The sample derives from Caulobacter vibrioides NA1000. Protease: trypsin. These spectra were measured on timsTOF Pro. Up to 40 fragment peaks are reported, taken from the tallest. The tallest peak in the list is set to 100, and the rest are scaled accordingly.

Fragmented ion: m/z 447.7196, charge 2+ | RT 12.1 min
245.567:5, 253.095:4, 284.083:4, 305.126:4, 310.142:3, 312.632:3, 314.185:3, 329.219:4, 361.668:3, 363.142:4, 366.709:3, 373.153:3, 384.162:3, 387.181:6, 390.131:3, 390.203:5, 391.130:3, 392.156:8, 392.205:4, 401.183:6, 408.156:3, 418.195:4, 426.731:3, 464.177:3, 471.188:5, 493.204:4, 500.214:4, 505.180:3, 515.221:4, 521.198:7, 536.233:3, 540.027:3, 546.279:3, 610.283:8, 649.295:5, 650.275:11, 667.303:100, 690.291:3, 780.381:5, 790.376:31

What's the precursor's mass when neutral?
(m/z − 1.00728) × 2 = 893.425 Da.

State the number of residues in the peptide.
Residues: 8.

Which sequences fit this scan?
NIGGYNEK
Confidence: confident

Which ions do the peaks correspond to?
mz,ion
667.303,y6
650.275,y6-NH3
392.156,int GGYN
610.283,y5
649.295,y6-H2O
780.381,y7
390.203,y3
536.233,y4-NH3
464.177,int GYNE

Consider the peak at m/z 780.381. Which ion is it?
The peak at m/z 780.381 belongs to y7, i.e. the last 7 residues (IGGYNEK), charge 1+.